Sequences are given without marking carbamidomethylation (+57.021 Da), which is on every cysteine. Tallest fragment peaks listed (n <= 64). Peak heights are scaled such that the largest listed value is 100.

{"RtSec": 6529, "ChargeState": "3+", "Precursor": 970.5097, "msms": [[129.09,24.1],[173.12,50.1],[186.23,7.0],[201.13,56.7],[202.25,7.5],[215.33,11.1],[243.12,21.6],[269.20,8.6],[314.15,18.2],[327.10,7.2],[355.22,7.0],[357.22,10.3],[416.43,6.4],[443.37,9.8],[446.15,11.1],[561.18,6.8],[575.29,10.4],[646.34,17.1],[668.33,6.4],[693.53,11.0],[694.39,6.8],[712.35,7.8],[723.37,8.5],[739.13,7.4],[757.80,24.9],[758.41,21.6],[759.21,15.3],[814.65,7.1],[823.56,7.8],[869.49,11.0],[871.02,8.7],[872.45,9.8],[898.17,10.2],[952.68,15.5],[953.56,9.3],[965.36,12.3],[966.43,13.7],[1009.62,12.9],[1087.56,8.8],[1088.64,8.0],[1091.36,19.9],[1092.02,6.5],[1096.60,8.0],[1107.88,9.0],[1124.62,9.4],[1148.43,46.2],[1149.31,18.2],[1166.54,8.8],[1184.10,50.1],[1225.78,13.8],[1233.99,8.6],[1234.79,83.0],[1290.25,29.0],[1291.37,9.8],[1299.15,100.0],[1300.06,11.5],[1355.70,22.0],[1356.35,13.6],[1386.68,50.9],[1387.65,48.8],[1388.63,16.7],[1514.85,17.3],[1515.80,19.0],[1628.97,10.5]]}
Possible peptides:
- SLIETANYNYIIKPSDSGALIAEAT[+27.9949]VK - very likely, 85%
Elemental formula: C130H209N31O44
Calculated mass: 2908.5070 Da
Mass error: +0.1 ppm
Backbone bonds with an ion: 17 of 26
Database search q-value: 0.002
Protein match: Vitellogenin 2 (vtg2, Q1MTC4)
Species: Danio rerio
Precursor neutral mass: 2908.507 Da
Explained peaks:
- y1-H2O+, 129.09
- a2+, 173.12
- b2+, 201.13
- b3+, 314.15
- y3-H2O+, 357.22
- b4+, 443.37
- y4+, 446.15
- y5+, 575.29
- y6+, 646.34
- b7-NH3+, 712.35
- y15++, 757.80
- y16++, 814.65
- y17++, 871.02
- y8+, 872.45
- y18++, 952.68
- y19++, 1009.62
- y11+, 1087.56
- y20++, 1091.36
- y21++, 1148.43
- y22++, 1184.10
- y23++, 1233.99
- y24++, 1299.15
- y25++, 1355.70
- y14+, 1386.68
- y14+ isotope, 1387.65
- y15+, 1514.85
- y15+ isotope, 1515.80

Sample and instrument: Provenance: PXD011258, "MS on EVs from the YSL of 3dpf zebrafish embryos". Taxon: Danio rerio. Conditions of this sample: material: extracellular vesicles. The sample was digested using trypsin. Fragment spectra were generated by HCD and measured on LTQ Orbitrap. Expect fragment mass errors of up to 0.5 m/z.